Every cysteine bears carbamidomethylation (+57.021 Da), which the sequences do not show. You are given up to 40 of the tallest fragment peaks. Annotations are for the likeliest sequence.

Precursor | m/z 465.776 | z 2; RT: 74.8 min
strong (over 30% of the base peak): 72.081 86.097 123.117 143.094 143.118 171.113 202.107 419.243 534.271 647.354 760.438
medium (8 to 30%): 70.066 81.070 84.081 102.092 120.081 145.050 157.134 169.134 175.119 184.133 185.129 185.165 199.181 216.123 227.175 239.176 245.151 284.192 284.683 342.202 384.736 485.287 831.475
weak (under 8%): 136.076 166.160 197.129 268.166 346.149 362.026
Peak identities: [(72.081, "imm. V"), (86.097, "imm. L/I"), (143.118, "a2"), (157.134, "int AL-CO"), (171.113, "b2"), (175.119, "y1"), (185.129, "int AL"), (199.181, "int LL-CO"), (227.175, "int LL"), (342.202, "int LLD"), (419.243, "y3"), (534.271, "y4"), (647.354, "y5"), (760.438, "y6"), (831.475, "y7")]
Putative peptide: VALLDLMR
P(correct): 0.99
Mods: none
Molecular formula: C41H75N11O11S
Theoretical neutral mass: 929.5368 Da
Intensity explained: 59%
Cleavages seen: 6 of 7
Protein: Thioredoxin (Esi_0023_0152, D8LJ01)
Position in protein: 472-479

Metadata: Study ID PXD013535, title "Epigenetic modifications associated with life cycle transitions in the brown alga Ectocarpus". Origin (species): Ectocarpus siliculosus. Recorded for this sample: strain: Ec32; material: histones from isolated nuclei; extract: acid-extracted histones, SDS-PAGE gel band, protease digest. Enzyme used for proteolysis: trypsin. Mass spectrometer Q Exactive HF-X, fragmentation HCD.